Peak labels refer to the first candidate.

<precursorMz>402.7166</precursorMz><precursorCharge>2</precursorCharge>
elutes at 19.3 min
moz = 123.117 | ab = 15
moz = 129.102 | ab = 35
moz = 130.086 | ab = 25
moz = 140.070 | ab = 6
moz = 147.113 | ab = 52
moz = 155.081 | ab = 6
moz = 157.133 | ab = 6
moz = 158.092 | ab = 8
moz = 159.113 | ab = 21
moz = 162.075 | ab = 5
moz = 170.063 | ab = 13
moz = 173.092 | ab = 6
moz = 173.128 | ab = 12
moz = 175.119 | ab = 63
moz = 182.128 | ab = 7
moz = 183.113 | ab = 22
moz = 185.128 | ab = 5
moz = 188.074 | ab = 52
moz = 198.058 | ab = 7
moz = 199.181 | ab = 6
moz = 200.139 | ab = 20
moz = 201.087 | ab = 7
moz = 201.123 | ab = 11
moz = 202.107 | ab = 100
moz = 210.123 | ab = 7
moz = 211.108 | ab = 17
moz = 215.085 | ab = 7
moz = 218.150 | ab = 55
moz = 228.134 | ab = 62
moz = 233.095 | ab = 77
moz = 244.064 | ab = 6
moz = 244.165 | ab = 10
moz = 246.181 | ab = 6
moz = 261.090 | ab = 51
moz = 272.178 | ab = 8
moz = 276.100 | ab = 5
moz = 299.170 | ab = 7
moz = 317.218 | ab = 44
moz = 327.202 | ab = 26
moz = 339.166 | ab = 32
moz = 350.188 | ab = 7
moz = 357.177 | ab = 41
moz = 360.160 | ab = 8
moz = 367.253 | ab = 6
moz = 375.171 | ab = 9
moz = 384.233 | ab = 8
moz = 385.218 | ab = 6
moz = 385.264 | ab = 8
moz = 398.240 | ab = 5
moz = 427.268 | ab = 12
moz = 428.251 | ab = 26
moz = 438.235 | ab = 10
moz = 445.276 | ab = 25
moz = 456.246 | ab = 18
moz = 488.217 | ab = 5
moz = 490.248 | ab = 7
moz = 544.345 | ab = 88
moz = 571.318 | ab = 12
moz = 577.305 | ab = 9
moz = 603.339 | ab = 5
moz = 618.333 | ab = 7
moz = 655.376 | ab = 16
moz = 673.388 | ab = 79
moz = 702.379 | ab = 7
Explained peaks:
y_1 +K: 147.11
y_2 +A: 218.15
y_3 +V: 317.22
y_4 +Q: 445.28
y_5 +V: 544.35
y_6 +E: 673.39
b_2 +ME: 261.09
b_3 +V: 360.16
b_4 +Q: 488.22
y_1-H2O: 129.10
y_1-NH3: 130.09
y_2-H2O: 200.14
y_2-NH3: 201.12
y_4-H2O: 427.27
y_4-NH3: 428.25
y_6-H2O: 655.38
a_2: 233.10
int. VQ: 228.13
int. QVA: 299.17
int. VQV: 327.20
int. EVQ-H2O: 339.17
int. EVQ: 357.18
int. VQVA: 398.24
int. EVQV: 456.25
Candidate peptides:
1. MEVQVAK - confident, 99%
Theoretical neutral mass: 803.4211 Da | Stretches of unproven order: none

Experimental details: Enzyme used for proteolysis: trypsin. Setup: Q Exactive HF, HCD.